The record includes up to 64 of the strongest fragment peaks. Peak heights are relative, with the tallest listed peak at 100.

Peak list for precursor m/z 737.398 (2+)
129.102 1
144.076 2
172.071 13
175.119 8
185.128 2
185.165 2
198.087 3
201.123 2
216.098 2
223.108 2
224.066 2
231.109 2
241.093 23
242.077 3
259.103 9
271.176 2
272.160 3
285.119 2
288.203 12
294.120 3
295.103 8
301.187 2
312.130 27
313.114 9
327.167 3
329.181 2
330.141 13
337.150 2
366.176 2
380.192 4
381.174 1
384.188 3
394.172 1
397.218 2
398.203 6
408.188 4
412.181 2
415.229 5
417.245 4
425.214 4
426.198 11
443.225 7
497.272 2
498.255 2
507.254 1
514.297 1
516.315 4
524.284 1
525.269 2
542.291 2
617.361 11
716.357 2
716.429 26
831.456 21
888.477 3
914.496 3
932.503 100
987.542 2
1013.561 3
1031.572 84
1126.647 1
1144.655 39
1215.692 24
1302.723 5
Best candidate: NGSALVTDVTVELR (secure, 99%)
Modifications: none | Chemical formula: C62H108N18O23 | Monoisotopic mass: 1472.7835 Da | Explained intensity: 88% | Bonds covered: 12 of 13 | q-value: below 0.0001 | Protein: Chitinase ChiA (chiA, A5FB63) | Taxon: Flavobacterium johnsoniae | Observed mass: 1472.781 Da
What each peak is:
144.076: a2
172.071: b2
175.119: y1
185.128: internal-AL
198.087: internal-GSA-H2O
201.123: internal-VT
216.098: internal-GSA
231.109: a3
241.093: b3-H2O
242.077: b3-NH3
259.103: b3
271.176: y2-NH3
272.160: internal-SAL
288.203: y2
312.130: b4-H2O
313.114: b4-NH3
329.181: internal-GSAL
330.141: b4
415.229: a5
417.245: y3
425.214: b5-H2O
426.198: b5-NH3
443.225: b5
514.297: a6
516.315: y4
524.284: b6-H2O
525.269: b6-NH3
542.291: b6
617.361: y5
716.429: y6
831.456: y7
914.496: y8-H2O
932.503: y8
1013.561: y9-H2O
1031.572: y9
1126.647: y10-H2O
1144.655: y10
1215.692: y11
1302.723: y12

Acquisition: Derived from Flavobacterium johnsoniae UW101. Sample details: strain: UW101; extract: SDS-PAGE gel bands, trypsin digest. Protein cleavage by trypsin. Data were collected on Orbitrap Fusion Lumos.